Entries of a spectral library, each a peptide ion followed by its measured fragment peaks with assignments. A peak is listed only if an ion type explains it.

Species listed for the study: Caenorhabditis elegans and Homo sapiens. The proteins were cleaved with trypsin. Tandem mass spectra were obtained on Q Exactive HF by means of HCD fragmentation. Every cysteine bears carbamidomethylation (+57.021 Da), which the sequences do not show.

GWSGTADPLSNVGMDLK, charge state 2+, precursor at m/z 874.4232
129.102; 27 = y1-H2O / 130.086; 19 = y1-NH3 / 147.113; 35 = y1 / 159.092; 40 = Imm-W / 216.116; 24 = a2 / 228.099; 9 = internal SGT-H2O
244.109; 41 = b2 / 246.109; 11 = internal SGT / 260.196; 20 = y2 / 537.290; 12 = y10(2+) / 563.286; 33 = y5 / 662.346; 14 = y6
776.396; 16 = y7 / 863.434; 23 = y8 / 1073.566; 100 = y10 / 1188.592; 22 = y11 / 1259.627; 14 = y12
Certainty: 98%

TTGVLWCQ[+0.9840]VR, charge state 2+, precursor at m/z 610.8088
86.097; 100 = Imm-L/I / 158.092; 6 = y1-NH3 / 159.092; 11 = Imm-W / 175.121; 50 = y1 / 185.092; 10 = b2-H2O / 203.103; 12 = b2
242.114; 17 = b3-H2O / 260.124; 10 = b3 / 403.230; 7 = y3 / 563.262; 14 = y4 / 749.343; 20 = y5 / 862.426; 25 = y6
1018.516; 20 = y8
Certainty: 95%